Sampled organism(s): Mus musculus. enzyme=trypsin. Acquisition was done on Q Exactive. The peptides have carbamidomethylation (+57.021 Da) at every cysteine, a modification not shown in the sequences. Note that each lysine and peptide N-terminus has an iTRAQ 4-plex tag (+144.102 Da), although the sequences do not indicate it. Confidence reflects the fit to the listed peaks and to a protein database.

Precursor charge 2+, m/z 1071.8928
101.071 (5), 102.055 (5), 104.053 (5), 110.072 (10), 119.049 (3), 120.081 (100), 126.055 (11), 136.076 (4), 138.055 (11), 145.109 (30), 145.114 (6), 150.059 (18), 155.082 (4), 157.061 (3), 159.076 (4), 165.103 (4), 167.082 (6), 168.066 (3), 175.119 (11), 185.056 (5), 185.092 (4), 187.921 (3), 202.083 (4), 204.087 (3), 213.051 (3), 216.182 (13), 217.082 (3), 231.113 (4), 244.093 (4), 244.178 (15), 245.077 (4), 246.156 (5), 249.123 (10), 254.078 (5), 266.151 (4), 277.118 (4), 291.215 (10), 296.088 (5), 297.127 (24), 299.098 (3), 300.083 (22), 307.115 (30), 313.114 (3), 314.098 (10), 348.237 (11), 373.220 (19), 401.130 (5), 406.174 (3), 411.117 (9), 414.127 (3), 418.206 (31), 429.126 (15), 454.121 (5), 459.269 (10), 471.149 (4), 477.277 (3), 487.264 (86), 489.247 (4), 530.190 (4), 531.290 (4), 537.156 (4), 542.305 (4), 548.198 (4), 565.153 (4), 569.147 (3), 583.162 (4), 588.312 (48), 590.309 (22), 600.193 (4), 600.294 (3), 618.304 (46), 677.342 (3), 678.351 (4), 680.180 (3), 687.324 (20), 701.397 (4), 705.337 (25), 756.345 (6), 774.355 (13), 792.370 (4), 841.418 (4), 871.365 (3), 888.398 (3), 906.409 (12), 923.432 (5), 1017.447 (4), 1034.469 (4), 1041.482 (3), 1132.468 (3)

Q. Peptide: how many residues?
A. 17 residues.

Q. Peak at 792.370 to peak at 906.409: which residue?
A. A residue mass of 114.043, that of asparagine (N), matches the observed gap of 114.039.

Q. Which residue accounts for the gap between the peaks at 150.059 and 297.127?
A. Subtraction gives 147.068, which matches the residue mass of phenylalanine (F) (147.068).

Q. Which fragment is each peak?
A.
  101.07 imm Q
  102.06 imm E
  104.05 imm M
  120.08 imm F
  145.11 intact tag
  150.06 y1
  202.08 int. SN
  216.18 a1
  217.08 int. DE-CO
  244.09 int. EN
  244.18 b1
  245.08 int. DE
  249.12 int. EF-CO
  277.12 int. EF
  297.13 y2
  373.22 b2
  459.27 a3
  487.26 b3
  590.31 a4
  600.29 b4-H2O
  618.30 b4
  677.34 a5
  687.32 b5-H2O
  705.34 b5
  774.36 b6-H2O
  792.37 b6
  888.40 b7-H2O
  906.41 b7
  1017.45 b8-NH3
  1034.47 b8
  1132.47 b9-NH3

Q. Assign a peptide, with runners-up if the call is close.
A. VENMSSNQDGNDS(ph)DEFM (very high)

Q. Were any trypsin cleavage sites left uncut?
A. Missed sites: 0.

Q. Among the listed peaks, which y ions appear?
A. y1 and y2.

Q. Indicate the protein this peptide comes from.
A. Coiled-coil domain-containing protein 25 (Ccdc25, Q78PG9), residues 192 to 208.

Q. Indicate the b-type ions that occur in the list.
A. b1, b2, b3, b4, b5, b6, b7 and b8.